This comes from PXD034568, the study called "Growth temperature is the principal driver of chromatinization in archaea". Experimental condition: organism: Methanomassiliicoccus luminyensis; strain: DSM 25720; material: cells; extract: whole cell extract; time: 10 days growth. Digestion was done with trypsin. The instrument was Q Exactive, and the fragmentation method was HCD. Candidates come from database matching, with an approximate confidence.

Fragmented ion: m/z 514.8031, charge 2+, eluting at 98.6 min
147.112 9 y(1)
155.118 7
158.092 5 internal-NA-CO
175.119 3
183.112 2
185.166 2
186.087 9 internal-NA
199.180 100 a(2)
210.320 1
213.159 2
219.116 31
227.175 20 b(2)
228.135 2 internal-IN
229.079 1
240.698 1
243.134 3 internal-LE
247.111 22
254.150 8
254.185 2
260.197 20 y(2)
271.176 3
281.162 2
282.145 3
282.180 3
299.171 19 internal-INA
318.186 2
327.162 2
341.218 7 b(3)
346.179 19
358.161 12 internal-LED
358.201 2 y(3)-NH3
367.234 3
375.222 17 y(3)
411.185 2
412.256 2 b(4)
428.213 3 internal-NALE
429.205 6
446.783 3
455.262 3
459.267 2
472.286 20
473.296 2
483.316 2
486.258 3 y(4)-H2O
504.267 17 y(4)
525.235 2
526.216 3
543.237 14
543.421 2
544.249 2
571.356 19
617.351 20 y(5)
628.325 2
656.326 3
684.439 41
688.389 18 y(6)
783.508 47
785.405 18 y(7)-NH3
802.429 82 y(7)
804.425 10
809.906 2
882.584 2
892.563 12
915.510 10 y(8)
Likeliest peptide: LINALEDLK
Posterior probability: 99%
Molecular formula: C46H81N11O15 | Precursor mass error: +0.3 ppm | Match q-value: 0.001 | Protein: DNA-directed RNA polymerase subunit Rpo1N (rpo1N, R9TC03) | Neutral mass: 1027.592 Da